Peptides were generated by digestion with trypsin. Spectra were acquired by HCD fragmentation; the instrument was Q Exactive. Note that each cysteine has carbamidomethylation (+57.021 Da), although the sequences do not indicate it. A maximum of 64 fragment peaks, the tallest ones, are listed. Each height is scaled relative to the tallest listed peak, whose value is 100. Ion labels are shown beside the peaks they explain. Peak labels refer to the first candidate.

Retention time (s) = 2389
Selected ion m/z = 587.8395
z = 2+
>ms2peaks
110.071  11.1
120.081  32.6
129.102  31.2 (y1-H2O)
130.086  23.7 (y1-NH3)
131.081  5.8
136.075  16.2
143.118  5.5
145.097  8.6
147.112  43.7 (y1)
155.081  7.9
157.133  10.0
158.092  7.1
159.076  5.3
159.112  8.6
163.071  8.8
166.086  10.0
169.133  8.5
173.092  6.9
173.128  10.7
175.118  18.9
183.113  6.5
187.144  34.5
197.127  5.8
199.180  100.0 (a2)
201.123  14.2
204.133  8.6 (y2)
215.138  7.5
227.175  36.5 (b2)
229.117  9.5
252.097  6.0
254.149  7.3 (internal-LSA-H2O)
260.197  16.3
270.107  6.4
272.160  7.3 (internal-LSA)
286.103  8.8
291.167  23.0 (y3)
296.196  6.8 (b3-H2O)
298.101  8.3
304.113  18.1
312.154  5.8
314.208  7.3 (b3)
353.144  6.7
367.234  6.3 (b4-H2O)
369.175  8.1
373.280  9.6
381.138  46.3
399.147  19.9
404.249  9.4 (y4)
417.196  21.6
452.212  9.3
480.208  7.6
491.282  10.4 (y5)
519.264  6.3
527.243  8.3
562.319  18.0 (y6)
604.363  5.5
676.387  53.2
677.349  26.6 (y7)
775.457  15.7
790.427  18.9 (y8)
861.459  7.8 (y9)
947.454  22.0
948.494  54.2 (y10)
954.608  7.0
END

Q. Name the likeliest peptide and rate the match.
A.
1. LLSALDASISGK (99%)

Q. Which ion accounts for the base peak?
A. The identity of the m/z 199.180 peak is a2: the first 2 residues (LL), charge 1+, minus CO.